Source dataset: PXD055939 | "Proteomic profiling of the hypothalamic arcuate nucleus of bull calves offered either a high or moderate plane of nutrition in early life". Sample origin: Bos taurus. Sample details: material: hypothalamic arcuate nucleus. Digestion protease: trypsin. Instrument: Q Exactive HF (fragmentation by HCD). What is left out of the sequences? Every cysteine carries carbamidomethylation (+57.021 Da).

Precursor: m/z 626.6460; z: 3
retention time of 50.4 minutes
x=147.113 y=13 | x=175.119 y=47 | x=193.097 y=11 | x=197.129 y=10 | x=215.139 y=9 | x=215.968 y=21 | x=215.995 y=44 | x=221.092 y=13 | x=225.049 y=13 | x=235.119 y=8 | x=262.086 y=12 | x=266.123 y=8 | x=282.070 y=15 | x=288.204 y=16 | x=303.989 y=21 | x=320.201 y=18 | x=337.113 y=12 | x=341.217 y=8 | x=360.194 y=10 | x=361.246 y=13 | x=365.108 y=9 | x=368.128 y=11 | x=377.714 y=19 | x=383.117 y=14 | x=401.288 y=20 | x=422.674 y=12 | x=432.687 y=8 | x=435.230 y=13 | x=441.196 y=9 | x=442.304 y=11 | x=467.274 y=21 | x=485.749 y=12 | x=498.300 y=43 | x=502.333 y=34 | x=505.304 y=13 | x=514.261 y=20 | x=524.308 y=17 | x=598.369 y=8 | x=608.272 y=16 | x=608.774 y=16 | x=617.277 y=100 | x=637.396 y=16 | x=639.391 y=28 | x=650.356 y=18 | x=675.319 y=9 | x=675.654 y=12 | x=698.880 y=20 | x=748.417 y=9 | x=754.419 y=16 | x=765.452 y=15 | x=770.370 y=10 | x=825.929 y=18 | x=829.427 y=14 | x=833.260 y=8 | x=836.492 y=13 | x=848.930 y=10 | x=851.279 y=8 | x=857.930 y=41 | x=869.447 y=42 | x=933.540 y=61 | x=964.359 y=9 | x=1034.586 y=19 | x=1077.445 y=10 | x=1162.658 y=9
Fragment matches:
- y(1) +K, 147.11
- y(3) +TL, 361.25
- y(4) +Y, 524.31
- y(5) +L, 637.40
- y(6) +Q, 765.45
- y(7) +A, 836.49
- y(8) +P, 933.54
- y(8)(2+), 467.27
- y(9) +T, 1034.59
- y(10) +Q, 1162.66
- y(11)(2+) +H, 650.36
- y(12)(2+) +P, 698.88
- y(14)(2+) +M(+15.99)N, 829.43
- y(15)(2+) +G, 857.93
- b(2) +YG, 221.09
- b(3) +M(+15.99), 368.13
- b(7)(2+), 422.67
- y(6)-17, 748.42
- y(15)-64(2+), 825.93
- y(15)-18(2+), 848.93
- a(2), 193.10
What it could be:
  YGM(+15.99)NPHQTPAQLYTLK [0.99]
Modified residues: oxidation on M3
Chemical formula: C84H128N22O25S
Mass error: +1.1 ppm
Matched intensity: 32%
Cleavages seen: 14 of 15
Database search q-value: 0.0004
Source protein: Bifunctional purine biosynthesis protein ATIC (ATIC, Q0VCK0)
Neutral mass: 1876.916 Da
Order taken from the database: T14-L15